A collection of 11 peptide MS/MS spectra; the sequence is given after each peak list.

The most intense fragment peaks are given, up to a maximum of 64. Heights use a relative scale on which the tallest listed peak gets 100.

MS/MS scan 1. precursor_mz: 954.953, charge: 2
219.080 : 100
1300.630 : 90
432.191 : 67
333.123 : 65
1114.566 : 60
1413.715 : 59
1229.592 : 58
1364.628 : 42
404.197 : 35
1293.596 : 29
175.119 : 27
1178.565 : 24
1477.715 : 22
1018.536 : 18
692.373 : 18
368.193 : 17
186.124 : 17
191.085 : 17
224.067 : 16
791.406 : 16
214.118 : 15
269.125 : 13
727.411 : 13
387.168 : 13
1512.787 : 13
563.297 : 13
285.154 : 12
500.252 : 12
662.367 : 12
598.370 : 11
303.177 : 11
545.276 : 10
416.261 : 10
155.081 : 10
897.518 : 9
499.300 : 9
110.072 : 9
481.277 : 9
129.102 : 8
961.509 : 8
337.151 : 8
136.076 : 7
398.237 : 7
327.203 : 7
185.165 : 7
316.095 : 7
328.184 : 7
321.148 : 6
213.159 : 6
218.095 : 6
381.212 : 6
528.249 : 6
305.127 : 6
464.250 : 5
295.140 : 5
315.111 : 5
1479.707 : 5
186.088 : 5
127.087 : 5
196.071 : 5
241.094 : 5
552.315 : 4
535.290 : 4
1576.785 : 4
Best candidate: M[Oxidation]ANVLADC[Carbamidomethyl]GGIEVM[Oxidation]LQR (near certain, 99%)
Interpreted peaks: 175.119: y1, 303.177: y2, 416.261: y3, 563.297: y4, 662.367: y5, 791.406: y6, 961.509: y8, 1018.536: y9, 1178.565: y10, 1293.596: y11, 1364.628: y12, 1477.715: y13, 1576.785: y14, 219.080: b2, 333.123: b3, 432.191: b4, 545.276: b5, 499.300: y4-CH4SO, 598.370: y5-CH4SO, 727.411: y6-CH4SO, 897.518: y8-CH4SO, 1114.566: y10-CH4SO, 1229.592: y11-CH4SO, 1300.630: y12-CH4SO, 1413.715: y13-CH4SO, 1512.787: y14-CH4SO, 155.081: b2-CH4SO, 269.125: b3-CH4SO, 315.111: b3-H2O, 316.095: b3-NH3, 368.193: b4-CH4SO, 481.277: b5-CH4SO, 528.249: b5-NH3, 552.315: b6-CH4SO, 191.085: a2, 305.127: a3, 404.197: a4, 185.165: int(VL-CO), 186.088: int(AN), 186.124: int(NV-CO), 213.159: int(VL), 214.118: int(NV), 285.154: int(ANV), 327.203: int(NVL), 398.237: int(ANVL)

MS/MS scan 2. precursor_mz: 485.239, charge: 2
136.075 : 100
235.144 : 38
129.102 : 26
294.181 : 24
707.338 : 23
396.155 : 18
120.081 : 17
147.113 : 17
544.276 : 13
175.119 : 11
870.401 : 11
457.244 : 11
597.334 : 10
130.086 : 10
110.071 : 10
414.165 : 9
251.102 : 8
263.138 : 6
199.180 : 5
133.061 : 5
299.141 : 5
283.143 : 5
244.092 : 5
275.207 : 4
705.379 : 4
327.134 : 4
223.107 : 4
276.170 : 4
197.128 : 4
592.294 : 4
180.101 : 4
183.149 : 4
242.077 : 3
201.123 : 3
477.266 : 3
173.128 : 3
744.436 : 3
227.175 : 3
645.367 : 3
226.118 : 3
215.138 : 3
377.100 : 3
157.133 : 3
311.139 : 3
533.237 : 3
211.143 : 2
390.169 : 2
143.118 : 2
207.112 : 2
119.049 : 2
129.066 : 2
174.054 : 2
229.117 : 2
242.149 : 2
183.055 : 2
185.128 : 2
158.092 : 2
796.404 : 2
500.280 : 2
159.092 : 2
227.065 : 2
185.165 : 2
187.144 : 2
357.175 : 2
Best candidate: VYYSYFK (near certain, 99%)
Interpreted peaks: 147.113: y1, 294.181: y2, 457.244: y3, 544.276: y4, 707.338: y5, 870.401: y6, 263.138: b2, 129.102: y1-H2O, 130.086: y1-NH3, 276.170: y2-H2O, 235.144: a2, 223.107: int(YS-CO), 251.102: int(YS), 283.143: int(YF-CO), 299.141: int(YY-CO), 311.139: int(YF), 327.134: int(YY), 396.155: int(YYS-H2O), 414.165: int(YYS), 120.081: F immonium, 136.075: Y immonium

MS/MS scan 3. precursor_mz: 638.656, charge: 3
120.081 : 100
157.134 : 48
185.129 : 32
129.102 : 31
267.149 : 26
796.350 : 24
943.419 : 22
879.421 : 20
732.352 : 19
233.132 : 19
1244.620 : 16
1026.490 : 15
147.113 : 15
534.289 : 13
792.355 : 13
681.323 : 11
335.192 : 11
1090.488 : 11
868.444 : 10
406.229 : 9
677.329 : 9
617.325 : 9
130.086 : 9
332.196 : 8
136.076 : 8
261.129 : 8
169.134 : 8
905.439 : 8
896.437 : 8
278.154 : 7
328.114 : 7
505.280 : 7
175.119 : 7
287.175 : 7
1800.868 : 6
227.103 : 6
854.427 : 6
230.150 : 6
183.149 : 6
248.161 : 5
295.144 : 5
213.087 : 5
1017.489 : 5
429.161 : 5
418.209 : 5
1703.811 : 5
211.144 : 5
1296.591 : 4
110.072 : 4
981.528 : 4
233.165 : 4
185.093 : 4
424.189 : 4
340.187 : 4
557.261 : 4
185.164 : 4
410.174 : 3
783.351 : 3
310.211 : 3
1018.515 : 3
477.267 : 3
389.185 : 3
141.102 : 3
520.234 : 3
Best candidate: LPDDTKPEILDGDVQMK (near certain, 99%)
Interpreted peaks: 147.113: y1, 278.154: y2, 505.280: y4, 677.329: y6, 792.355: y7, 905.439: y8, 1018.515: y9, 1244.620: y11, 1703.811: y15, 1800.868: y16, 211.144: b2, 896.437: b8, 129.102: y1-H2O, 130.086: y1-NH3, 261.129: y2-NH3, 389.185: y3-NH3, 183.149: a2, 868.444: a8, 328.114: int(PDD), 340.187: int(PEI), 429.161: int(PDDT)

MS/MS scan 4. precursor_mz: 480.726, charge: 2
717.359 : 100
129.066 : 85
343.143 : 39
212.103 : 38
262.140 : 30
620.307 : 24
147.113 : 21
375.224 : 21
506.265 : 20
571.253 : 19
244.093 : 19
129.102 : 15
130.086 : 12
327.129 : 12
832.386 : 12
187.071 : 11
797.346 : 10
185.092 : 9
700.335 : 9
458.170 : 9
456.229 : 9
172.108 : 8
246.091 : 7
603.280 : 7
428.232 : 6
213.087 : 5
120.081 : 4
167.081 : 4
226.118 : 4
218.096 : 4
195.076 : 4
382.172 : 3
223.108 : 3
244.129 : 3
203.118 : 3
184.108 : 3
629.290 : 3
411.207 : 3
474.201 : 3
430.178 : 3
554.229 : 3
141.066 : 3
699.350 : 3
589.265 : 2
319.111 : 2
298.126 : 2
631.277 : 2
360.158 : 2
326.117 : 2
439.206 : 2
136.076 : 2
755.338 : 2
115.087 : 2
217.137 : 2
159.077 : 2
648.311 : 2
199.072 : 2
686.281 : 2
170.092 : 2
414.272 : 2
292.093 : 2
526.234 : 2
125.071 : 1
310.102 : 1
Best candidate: GADPNMLDK (near certain, 99%)
Interpreted peaks: 147.113: y1, 262.140: y2, 375.224: y3, 506.265: y4, 620.307: y5, 717.359: y6, 832.386: y7, 129.066: b2, 244.093: b3, 129.102: y1-H2O, 130.086: y1-NH3, 244.129: y2-H2O, 603.280: y5-NH3, 699.350: y6-H2O, 700.335: y6-NH3, 159.077: int(AD-CO), 184.108: int(PN-CO), 185.092: int(DP-CO), 187.071: int(AD), 212.103: int(PN), 213.087: int(DP), 218.096: int(NM-CO), 246.091: int(NM), 327.129: int(DPN), 343.143: int(PNM), 360.158: int(MLD), 456.229: int(PNML), 458.170: int(DPNM), 474.201: int(NMLD), 571.253: int(PNMLD)

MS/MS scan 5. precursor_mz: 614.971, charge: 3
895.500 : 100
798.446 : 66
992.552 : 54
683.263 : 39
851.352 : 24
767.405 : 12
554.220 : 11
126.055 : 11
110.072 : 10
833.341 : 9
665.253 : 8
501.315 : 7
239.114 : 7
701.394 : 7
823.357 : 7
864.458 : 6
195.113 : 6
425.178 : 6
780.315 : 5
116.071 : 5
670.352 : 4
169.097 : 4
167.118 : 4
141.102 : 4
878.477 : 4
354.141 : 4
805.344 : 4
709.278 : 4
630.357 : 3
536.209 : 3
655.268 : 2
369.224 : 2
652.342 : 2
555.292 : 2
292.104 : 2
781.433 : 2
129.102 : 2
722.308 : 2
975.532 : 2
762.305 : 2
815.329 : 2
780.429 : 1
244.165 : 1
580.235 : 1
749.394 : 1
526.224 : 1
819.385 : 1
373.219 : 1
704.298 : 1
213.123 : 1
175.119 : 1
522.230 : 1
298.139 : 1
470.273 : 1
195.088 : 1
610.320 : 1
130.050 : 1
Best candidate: HTDAEEPAPPPAETRPK (near certain, 99%)
Interpreted peaks: 244.165: y2, 501.315: y4, 630.357: y5, 701.394: y6, 798.446: y7, 895.500: y8, 992.552: y9, 239.114: b2, 354.141: b3, 425.178: b4, 554.220: b5, 683.263: b6, 780.315: b7, 851.352: b8, 129.102: y1-H2O, 780.429: y7-H2O, 878.477: y8-NH3, 975.532: y9-NH3, 536.209: b5-H2O, 665.253: b6-H2O, 762.305: b7-H2O, 833.341: b8-H2O, 526.224: a5, 655.268: a6, 823.357: a8, 141.102: int(PA-CO), 167.118: int(PP-CO), 169.097: int(PA), 195.113: int(PP), 298.139: int(EPA), 555.292: int(PAETR), 652.342: int(PPAETR), 110.072: H immonium

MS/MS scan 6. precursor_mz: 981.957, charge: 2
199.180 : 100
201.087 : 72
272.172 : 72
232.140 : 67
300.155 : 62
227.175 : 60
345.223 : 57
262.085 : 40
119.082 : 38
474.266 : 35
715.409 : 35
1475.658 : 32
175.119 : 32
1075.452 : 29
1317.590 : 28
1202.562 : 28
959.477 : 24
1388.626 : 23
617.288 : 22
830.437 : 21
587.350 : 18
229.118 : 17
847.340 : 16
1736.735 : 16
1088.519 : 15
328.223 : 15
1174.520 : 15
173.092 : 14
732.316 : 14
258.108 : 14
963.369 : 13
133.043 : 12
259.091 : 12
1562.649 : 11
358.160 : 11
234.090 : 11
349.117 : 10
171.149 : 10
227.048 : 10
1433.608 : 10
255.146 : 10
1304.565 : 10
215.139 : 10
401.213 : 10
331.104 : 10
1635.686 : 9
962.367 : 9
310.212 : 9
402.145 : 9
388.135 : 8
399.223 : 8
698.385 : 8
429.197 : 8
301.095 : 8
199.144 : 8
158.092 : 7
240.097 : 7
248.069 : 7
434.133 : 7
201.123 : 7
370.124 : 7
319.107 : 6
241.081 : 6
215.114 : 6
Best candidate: LITC[Carbamidomethyl]SADNEEDQLELGR (near certain, 99%)
Interpreted peaks: 175.119: y1, 232.140: y2, 345.223: y3, 474.266: y4, 587.350: y5, 715.409: y6, 830.437: y7, 959.477: y8, 1088.519: y9, 1202.562: y10, 1317.590: y11, 1388.626: y12, 1475.658: y13, 1635.686: y14, 1736.735: y15, 227.175: b2, 328.223: b3, 158.092: y1-NH3, 215.114: y2-NH3, 698.385: y6-NH3, 310.212: b3-H2O, 199.180: a2, 215.139: int(IT), 234.090: int(TC[Carbamidomethyl]-CO), 241.081: int(EE-H2O), 248.069: int(C[Carbamidomethyl]S), 259.091: int(EE), 262.085: int(TC[Carbamidomethyl]), 300.155: int(ELG), 301.095: int(C[Carbamidomethyl]SA-H2O), 319.107: int(C[Carbamidomethyl]SA), 331.104: int(TC[Carbamidomethyl]S-H2O), 349.117: int(TC[Carbamidomethyl]S), 434.133: int(C[Carbamidomethyl]SAD), 133.043: C(cam) immonium

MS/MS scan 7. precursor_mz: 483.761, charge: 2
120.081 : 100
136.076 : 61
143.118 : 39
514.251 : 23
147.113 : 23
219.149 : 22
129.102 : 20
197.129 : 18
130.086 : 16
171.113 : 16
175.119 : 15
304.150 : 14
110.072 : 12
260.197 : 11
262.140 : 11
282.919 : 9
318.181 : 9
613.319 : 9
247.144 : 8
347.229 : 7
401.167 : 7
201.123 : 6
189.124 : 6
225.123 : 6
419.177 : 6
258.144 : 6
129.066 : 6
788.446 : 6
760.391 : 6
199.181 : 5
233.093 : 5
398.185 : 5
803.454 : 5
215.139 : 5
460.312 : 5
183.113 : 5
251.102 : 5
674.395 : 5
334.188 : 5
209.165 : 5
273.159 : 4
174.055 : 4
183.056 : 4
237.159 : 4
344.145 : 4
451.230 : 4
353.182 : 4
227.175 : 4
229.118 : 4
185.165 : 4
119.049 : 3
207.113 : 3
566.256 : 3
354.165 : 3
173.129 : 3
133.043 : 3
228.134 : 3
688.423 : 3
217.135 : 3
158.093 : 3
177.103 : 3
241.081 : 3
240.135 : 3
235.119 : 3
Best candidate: YDDILSLK (near certain, 99%)
Interpreted peaks: 147.113: y1, 260.197: y2, 347.229: y3, 460.312: y4, 688.423: y6, 803.454: y7, 129.102: y1-H2O, 130.086: y1-NH3, 251.102: a2, 344.145: int(DDI), 136.076: Y immonium

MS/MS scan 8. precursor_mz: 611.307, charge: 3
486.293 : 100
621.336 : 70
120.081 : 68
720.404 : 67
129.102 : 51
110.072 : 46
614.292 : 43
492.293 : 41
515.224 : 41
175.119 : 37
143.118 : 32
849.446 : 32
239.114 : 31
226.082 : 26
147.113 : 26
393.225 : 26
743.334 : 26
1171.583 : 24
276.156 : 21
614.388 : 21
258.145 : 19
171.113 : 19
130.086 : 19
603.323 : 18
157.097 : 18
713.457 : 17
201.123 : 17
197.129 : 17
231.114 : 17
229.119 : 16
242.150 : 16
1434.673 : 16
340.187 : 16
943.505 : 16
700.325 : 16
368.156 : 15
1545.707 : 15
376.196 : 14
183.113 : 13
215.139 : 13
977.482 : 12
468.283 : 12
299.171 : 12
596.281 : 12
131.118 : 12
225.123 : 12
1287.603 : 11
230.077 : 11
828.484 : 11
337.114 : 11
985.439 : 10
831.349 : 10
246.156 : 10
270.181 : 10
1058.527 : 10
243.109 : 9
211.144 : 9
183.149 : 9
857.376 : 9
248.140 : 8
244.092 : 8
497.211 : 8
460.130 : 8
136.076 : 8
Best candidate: VGLQFDNDDDVKPLEK (near certain, 99%)
Interpreted peaks: 147.113: y1, 276.156: y2, 486.293: y4, 614.388: y5, 713.457: y6, 828.484: y7, 943.505: y8, 1058.527: y9, 1287.603: y11, 1434.673: y12, 157.097: b2, 270.181: b3, 130.086: y1-NH3, 258.145: y2-H2O, 468.283: y4-H2O, 1545.707: y13-NH3, 129.102: a2, 299.171: int(GLQ), 340.187: int(PLE), 460.130: int(DNDD), 120.081: F immonium

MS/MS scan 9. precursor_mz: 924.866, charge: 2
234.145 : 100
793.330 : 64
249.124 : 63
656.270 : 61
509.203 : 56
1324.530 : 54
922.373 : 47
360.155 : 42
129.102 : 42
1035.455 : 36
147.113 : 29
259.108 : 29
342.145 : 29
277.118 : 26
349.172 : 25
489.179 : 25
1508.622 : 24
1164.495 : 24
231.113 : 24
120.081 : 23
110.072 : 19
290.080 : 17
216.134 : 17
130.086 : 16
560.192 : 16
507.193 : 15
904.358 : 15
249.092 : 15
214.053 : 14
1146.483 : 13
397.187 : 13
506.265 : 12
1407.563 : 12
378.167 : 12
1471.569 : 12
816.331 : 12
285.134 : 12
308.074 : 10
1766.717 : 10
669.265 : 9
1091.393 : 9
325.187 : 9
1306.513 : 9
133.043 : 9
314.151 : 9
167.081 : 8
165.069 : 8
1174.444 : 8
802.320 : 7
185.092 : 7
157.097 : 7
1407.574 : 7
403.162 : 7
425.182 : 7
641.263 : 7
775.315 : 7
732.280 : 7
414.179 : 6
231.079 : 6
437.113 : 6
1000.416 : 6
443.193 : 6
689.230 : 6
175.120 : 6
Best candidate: EFTM[Oxidation]C[Carbamidomethyl]EIEHFC[Carbamidomethyl]DSK (near certain, 99%)
Interpreted peaks: 147.113: y1, 234.145: y2, 349.172: y3, 509.203: y4, 656.270: y5, 793.330: y6, 922.373: y7, 1035.455: y8, 1164.495: y9, 1324.530: y10, 1471.569: y11, 277.118: b2, 378.167: b3, 129.102: y1-H2O, 130.086: y1-NH3, 216.134: y2-H2O, 775.315: y6-H2O, 904.358: y7-H2O, 1146.483: y9-H2O, 1306.513: y10-H2O, 1407.563: y11-CH4SO, 1508.622: y12-CH4SO, 259.108: b2-H2O, 360.155: b3-H2O, 507.193: b4-H2O, 249.124: a2, 231.079: int(TM[Oxidation]-H2O), 249.092: int(TM[Oxidation]), 285.134: int(HF), 290.080: int(C[Carbamidomethyl]E), 308.074: int(M[Oxidation]C[Carbamidomethyl]), 403.162: int(C[Carbamidomethyl]EI), 414.179: int(EHF), 437.113: int(M[Oxidation]C[Carbamidomethyl]E), 560.192: int(HFC[Carbamidomethyl]D), 110.072: H immonium, 120.081: F immonium, 133.043: C(cam) immonium

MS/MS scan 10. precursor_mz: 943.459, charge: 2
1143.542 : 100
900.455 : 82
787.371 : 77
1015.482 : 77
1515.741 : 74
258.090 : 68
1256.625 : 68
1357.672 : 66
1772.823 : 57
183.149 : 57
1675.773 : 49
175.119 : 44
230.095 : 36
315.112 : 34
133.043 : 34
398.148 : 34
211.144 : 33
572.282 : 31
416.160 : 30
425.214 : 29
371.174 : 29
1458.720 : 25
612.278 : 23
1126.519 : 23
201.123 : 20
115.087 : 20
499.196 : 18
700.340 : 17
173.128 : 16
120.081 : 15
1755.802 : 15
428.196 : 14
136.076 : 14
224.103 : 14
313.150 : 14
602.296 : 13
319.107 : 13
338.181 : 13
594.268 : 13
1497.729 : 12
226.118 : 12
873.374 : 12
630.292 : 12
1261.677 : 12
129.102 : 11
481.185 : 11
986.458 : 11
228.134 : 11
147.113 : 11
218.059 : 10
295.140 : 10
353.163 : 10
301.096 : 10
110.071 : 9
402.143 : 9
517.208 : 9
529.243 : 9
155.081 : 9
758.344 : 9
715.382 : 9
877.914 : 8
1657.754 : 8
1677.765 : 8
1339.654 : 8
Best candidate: LPC[Carbamidomethyl]GTTLQDISQFSYR (near certain, 99%)
Interpreted peaks: 175.119: y1, 338.181: y2, 425.214: y3, 572.282: y4, 700.340: y5, 787.371: y6, 900.455: y7, 1015.482: y8, 1143.542: y9, 1256.625: y10, 1357.672: y11, 1458.720: y12, 1515.741: y13, 1675.773: y14, 1772.823: y15, 211.144: b2, 371.174: b3, 428.196: b4, 529.243: b5, 630.292: b6, 986.458: b9, 1126.519: y9-NH3, 1339.654: y11-H2O, 1497.729: y13-H2O, 1657.754: y14-H2O, 1755.802: y15-NH3, 877.914: y15-H2O++, 353.163: b3-H2O, 612.278: b6-H2O, 183.149: a2, 602.296: a6, 173.128: int(IS-CO), 201.123: int(IS), 218.059: int(C[Carbamidomethyl]G), 230.095: int(PC[Carbamidomethyl]-CO), 258.090: int(PC[Carbamidomethyl]), 301.096: int(C[Carbamidomethyl]GT-H2O), 315.112: int(PC[Carbamidomethyl]G), 319.107: int(C[Carbamidomethyl]GT), 416.160: int(PC[Carbamidomethyl]GT), 517.208: int(PC[Carbamidomethyl]GTT), 120.081: F immonium, 133.043: C(cam) immonium, 136.076: Y immonium

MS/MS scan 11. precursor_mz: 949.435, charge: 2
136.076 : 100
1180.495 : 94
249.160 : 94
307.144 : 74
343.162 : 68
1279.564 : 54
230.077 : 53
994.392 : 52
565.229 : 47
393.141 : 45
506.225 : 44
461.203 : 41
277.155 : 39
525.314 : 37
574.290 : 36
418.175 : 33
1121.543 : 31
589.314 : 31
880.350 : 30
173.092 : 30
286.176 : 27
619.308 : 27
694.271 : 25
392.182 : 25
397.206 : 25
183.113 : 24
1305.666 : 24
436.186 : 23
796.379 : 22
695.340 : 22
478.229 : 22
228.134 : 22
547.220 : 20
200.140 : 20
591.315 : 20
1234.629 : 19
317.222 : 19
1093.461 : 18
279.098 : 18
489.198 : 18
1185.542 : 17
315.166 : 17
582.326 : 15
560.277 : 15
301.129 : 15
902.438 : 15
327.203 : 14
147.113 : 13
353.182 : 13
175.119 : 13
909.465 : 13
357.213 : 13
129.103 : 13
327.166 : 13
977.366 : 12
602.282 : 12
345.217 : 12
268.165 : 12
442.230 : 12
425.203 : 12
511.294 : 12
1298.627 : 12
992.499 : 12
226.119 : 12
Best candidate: LYDNLVSVNWEEEC[Carbamidomethyl]K (near certain, 99%)
Interpreted peaks: 147.113: y1, 307.144: y2, 436.186: y3, 565.229: y4, 694.271: y5, 880.350: y6, 994.392: y7, 1093.461: y8, 1180.495: y9, 1279.564: y10, 277.155: b2, 392.182: b3, 506.225: b4, 619.308: b5, 129.103: y1-H2O, 418.175: y3-H2O, 547.220: y4-H2O, 977.366: y7-NH3, 489.198: b4-NH3, 602.282: b5-NH3, 249.160: a2, 478.229: a4, 591.315: a5, 200.140: int(NL-CO), 228.134: int(NL), 230.077: int(DN), 268.165: int(VSV-H2O), 279.098: int(YD), 286.176: int(VSV), 301.129: int(NW), 327.203: int(NLV), 343.162: int(DNL), 393.141: int(YDN), 442.230: int(DNLV), 136.076: Y immonium

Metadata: The study's record names Spodoptera frugiperda and Trichoplusia ni. Digested with trypsin. Peaks come from MaxQuant's processed lists, in which most multiply charged fragments are given as 1+.